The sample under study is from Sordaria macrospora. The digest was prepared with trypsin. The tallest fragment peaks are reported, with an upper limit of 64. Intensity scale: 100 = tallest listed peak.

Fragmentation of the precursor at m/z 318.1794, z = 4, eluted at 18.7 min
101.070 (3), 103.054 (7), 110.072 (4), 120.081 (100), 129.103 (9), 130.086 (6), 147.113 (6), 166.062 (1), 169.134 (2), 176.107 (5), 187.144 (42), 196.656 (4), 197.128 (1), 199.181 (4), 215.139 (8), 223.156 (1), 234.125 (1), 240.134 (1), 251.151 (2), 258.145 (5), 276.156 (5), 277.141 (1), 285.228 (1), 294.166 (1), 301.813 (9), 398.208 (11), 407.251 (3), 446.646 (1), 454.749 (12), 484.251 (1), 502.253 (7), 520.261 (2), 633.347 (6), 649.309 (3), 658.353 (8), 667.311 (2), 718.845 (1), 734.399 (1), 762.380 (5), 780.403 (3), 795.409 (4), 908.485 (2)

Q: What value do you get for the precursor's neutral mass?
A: 1268.688 Da = 4 × (m/z − 1.00728).

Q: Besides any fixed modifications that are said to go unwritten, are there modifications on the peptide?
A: The answer is no.

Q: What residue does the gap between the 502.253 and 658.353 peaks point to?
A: A residue mass of 156.101, that of arginine (R), matches the observed gap of 156.100.

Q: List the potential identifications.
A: FTLLHRPEEK
Reliability: 0.99

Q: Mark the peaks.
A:
y1: 147.113
y2: 276.156
y4: 502.253
y5: 658.353
y6: 795.409
y6++: 398.208
y7: 908.485
y7++: 454.749
y1-H2O: 129.103
y1-NH3: 130.086
y2-H2O: 258.145
int. TL-CO: 187.144
int. TL-H2O: 197.128
int. TL: 215.139
int. LH-CO: 223.156
int. LH: 251.151
int. HR: 294.166
int. LHR: 407.251
int. HRPE: 520.261
immonium H: 110.072
immonium F: 120.081

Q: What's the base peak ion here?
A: Assignment for m/z 120.081: immonium F, i.e. the immonium ion of phenylalanine.